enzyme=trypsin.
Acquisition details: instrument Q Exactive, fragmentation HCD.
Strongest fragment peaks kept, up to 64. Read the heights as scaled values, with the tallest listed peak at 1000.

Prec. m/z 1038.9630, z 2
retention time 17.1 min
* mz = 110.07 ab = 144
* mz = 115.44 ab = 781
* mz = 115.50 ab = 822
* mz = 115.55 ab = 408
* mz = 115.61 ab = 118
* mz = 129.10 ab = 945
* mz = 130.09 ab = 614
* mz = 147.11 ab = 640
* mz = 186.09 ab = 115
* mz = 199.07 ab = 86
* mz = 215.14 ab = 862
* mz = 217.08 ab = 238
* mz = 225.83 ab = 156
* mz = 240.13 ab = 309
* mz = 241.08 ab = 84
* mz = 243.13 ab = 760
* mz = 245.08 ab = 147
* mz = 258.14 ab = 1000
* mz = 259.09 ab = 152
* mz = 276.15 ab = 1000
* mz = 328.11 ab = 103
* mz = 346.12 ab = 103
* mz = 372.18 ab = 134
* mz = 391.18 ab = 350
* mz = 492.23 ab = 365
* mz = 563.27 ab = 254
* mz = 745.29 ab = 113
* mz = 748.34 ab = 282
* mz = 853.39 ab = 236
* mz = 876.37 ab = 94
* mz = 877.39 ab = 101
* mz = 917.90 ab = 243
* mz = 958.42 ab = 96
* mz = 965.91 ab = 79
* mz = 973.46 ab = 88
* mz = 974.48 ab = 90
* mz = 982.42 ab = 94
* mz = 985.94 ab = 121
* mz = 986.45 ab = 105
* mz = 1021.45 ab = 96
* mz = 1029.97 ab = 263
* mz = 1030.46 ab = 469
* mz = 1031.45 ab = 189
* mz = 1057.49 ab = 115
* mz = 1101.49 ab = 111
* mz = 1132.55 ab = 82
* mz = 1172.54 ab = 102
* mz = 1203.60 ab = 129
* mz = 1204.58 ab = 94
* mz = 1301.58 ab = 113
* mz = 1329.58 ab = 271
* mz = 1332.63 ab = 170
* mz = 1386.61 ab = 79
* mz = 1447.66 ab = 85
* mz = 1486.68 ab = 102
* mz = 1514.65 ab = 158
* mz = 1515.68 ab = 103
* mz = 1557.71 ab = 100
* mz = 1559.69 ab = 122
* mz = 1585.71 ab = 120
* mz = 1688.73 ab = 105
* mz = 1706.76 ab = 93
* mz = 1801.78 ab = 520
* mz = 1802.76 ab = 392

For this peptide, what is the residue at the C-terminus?
Lysine, symbol K.

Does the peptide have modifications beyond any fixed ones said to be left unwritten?
No reportable modification.

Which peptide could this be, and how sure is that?
IEESGNDEARVEGQATDEK
P(correct): 0.99
Close rivals: none

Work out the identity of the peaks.
129.10: y1-18 | 130.09: y1-17 | 147.11: y1 | 186.09: int(GQ) | 199.07: int(ES-18) | 215.14: a2 | 217.08: int(ES) | 241.08: int(EE-18) | 243.13: b2 | 245.08: int(DE) | 258.14: y2-18 | 259.09: int(EE) | 276.15: y2 | 328.11: int(EES-18) | 346.12: int(EES) | 372.18: b3 | 391.18: y3 | 492.23: y4 | 563.27: y5 | 745.29: b7 | 748.34: y7 | 853.39: y16^2+ | 877.39: y8 | 917.90: y17^2+ | 965.91: b18^2+ | 982.42: y18^2+ | 1029.97: p-18^2+ | 1030.46: p-17^2+ | 1101.49: b10 | 1132.55: y10 | 1203.60: y11 | 1301.58: a12 | 1329.58: b12 | 1332.63: y12 | 1386.61: b13 | 1447.66: y13 | 1514.65: b14 | 1557.71: a15 | 1585.71: b15 | 1688.73: y16-17 | 1801.78: b17

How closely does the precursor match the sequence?
The mass error is -6.2 ppm, as the calculated m/z is 1038.9694.